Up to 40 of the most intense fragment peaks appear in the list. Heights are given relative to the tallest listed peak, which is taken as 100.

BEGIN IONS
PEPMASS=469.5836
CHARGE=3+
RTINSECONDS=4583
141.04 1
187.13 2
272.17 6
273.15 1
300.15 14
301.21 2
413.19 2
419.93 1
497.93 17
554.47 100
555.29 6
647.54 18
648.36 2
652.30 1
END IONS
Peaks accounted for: 652.30 is y5 | 497.93 is y8²⁺ +GVW | 554.47 is y9²⁺ +L | 647.54 is y10²⁺ +W | 300.15 is b2 +IW
Proposed sequence: IWLGVWEHNPR
Assignment confidence: 99%
Chemical formula: C67H95N19O15
Monoisotopic mass: 1405.7255 Da
Precursor error: +2.5 ppm
Bond coverage: 4 of 10
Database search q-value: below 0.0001
Species: Staphylococcus aureus
Neutral mass: 1405.729 Da
Order not shown by the fragments: G4-W6, E7-R11

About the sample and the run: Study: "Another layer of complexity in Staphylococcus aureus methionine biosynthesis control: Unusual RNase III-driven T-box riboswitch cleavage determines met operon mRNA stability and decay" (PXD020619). Sample source (organism): Staphylococcus aureus subsp. aureus str. Newman. Sample details: strain: Newman; material: cells; medium: chemically defined medium without methionine; treatment: methionine addition after methionine deprivation; dose: 10 mM methionine; time: 240 min after methionine addition; method: Orbitrap Elite, label-free. The protein sample was treated with trypsin for digestion. Fragmentation used: CID. Fragment m/z values are accurate only to about 0.5.